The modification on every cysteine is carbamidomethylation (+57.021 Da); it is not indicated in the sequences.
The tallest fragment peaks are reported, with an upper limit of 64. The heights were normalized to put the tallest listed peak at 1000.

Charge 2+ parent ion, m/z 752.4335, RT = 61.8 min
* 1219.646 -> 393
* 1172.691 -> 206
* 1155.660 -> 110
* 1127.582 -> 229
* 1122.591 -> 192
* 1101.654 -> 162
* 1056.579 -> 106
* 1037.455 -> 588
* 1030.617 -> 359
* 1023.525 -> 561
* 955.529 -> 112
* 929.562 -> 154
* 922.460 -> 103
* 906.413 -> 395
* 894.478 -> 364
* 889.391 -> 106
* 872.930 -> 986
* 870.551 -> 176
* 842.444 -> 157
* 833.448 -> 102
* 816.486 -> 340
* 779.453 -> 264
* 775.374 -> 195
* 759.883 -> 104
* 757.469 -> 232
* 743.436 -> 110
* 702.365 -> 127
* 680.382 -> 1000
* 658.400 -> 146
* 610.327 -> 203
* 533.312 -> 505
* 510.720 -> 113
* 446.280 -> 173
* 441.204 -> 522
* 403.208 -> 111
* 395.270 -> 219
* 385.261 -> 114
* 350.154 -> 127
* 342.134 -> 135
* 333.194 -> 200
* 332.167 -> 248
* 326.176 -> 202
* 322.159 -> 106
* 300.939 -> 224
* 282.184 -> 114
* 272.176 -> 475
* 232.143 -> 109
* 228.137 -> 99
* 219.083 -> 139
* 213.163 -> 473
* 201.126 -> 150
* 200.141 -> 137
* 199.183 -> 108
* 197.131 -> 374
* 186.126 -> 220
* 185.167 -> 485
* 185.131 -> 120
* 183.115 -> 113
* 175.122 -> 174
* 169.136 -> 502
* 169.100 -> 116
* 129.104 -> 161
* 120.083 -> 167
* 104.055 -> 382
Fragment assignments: 272.176 is y2; 104.055 is imm. M; 1030.617 is y9; 816.486 is y7; 332.167 is b3; 1172.691 is y11; 175.122 is y1; 120.083 is imm. F; 1101.654 is y10; 929.562 is y8; 185.131 is b2; 385.261 is y3; 403.208 is b4; 1155.660 is y11-NH3; 743.436 is precursor-H2O^2
Matches:
#1 AIM(ox)AATLGNLFIPR (prob. 99%)
Precursor error: +16.3 ppm; Matched intensity: 20%; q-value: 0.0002; Stretches of unproven order: A1-I2, G8-F11

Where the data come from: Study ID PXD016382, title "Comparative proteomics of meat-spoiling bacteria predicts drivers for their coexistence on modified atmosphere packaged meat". The sample: material: bacterial cells; medium: meat simulation medium; time: exponential growth phase. Protease for the digest: trypsin. Which instrument and fragmentation? Q Exactive HF-X and HCD.